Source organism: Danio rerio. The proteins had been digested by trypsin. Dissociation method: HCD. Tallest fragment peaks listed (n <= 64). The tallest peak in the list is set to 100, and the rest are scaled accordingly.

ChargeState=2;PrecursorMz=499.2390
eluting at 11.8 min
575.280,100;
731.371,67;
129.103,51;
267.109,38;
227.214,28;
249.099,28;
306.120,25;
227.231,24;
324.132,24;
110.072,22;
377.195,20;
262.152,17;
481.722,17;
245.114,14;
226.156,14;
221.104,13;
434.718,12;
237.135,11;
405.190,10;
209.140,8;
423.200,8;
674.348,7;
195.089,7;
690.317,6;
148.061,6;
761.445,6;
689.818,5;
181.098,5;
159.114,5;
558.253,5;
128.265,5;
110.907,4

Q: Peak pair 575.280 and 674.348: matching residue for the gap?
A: For a gap of 99.068, the match is valine (V), with residue mass 99.068.

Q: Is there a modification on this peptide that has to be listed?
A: No modifications to list.

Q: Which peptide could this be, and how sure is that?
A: EHGVPSESR
Reliability: firm, 99%
Other possibilities: none found

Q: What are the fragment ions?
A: 110.072 = imm(H), 195.089 = internal-HG, 249.099 = b(2)-H2O, 262.152 = y(2), 267.109 = b(2), 306.120 = b(3)-H2O, 324.132 = b(3), 405.190 = b(4)-H2O, 423.200 = b(4), 434.718 = y(8)^2, 558.253 = y(5)-NH3, 575.280 = y(5), 674.348 = y(6), 731.371 = y(7)

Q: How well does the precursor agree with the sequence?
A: With a calculated m/z of 499.2385, the error comes to +1.0 ppm.

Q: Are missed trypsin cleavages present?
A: None.

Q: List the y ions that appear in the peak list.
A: y2, y5, y6, y7 and y8.

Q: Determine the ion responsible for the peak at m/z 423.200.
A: m/z 423.200 is b(4): the first 4 residues (EHGV), charge 1+.